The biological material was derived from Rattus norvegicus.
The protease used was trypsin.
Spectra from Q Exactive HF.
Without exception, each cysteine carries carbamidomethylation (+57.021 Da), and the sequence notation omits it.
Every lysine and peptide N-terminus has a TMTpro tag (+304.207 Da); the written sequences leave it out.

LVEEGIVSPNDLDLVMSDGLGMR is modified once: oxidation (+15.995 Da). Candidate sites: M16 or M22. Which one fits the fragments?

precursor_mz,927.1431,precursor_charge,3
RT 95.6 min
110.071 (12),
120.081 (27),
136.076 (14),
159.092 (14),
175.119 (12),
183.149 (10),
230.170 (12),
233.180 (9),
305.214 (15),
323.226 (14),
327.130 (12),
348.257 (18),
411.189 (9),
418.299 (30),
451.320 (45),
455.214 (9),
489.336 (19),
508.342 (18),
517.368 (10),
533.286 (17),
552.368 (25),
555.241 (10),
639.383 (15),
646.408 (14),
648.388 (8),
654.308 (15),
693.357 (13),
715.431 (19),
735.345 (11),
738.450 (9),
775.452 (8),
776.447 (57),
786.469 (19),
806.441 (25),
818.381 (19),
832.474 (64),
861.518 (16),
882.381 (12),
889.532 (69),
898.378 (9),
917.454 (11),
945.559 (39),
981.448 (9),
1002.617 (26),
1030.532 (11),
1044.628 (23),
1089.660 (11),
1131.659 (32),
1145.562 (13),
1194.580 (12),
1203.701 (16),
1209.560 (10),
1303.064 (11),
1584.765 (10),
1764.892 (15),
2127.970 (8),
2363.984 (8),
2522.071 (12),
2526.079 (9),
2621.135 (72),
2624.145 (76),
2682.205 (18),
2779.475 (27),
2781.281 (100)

Looking at y5 at 533.286 and y7 at 735.345, the match is with M16, not with M22. Result: site M16, LVEEGIVSPNDLDLVM[+15.9949]SDGLGMR.

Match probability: 99%
Ion assignments: y1 (175.119) | intact tag (305.214) | int(PND) (327.130) | b1 (418.299) | b2 (517.368) | y5 (533.286) | int(PNDLD) (555.241) | b3 (646.408) | y7 (735.345) | b4 (775.452) | y8-CH4SO (818.381) | b5 (832.474) | y8 (882.381) | y9-CH4SO (917.454) | b6 (945.559) | y9 (981.448) | y10-CH4SO (1030.532) | b7 (1044.628) | b8 (1131.659) | y11-CH4SO (1145.562) | y11 (1209.560) | y15-CH4SO (1584.765)